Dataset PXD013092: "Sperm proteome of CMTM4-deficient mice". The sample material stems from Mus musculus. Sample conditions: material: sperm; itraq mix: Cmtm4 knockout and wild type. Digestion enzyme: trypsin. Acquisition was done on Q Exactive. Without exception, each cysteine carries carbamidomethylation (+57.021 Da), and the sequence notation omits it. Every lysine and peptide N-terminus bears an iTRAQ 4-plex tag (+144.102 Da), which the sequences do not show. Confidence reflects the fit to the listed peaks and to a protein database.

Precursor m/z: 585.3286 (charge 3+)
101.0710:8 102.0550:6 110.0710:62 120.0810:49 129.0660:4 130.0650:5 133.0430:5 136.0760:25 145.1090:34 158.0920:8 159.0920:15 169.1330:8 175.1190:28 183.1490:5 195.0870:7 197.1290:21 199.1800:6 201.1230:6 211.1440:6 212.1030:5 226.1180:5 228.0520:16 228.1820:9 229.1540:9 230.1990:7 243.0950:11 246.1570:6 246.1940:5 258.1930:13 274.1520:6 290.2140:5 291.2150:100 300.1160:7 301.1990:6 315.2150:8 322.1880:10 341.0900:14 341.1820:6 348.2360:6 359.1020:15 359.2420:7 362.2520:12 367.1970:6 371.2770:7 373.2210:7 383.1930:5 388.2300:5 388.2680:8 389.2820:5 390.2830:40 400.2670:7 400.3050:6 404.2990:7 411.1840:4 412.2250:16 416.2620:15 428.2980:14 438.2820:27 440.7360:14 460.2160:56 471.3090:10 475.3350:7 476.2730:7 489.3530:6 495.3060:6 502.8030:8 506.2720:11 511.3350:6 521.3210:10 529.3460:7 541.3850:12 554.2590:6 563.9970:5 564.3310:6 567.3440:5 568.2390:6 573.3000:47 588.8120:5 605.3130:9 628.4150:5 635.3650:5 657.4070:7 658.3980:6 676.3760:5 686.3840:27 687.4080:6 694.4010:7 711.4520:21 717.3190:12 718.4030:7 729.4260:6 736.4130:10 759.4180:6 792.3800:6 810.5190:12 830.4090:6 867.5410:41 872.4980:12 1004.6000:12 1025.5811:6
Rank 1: EADIIHGVM[+15.9949]NLLIR (confidence 99%)
Elemental formula: C74[13C]3H132N21[15N]O22S
Theoretical neutral mass: 1752.9678 Da
Mass error: -2.2 ppm
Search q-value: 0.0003
Protein's organism: Mus musculus
Labelled peaks: E immonium (102.0550), H immonium (110.0710), tag ion (145.1090), y1-NH3 (158.0920), y1 (175.1190), a1 (246.1570), b1 (274.1520), y6++ (388.2300), b6++ (412.2250), b7++ (440.7360), b3 (460.2160), p-CH4SO+++ (563.9970), p-CH4SO+++ 13C (564.3310), b4 (573.3000), y5 (628.4150), b5 (686.3840), y6-CH4SO (711.4520), y7-CH4SO (810.5190), y8-CH4SO (867.5410), y9-CH4SO (1004.6000)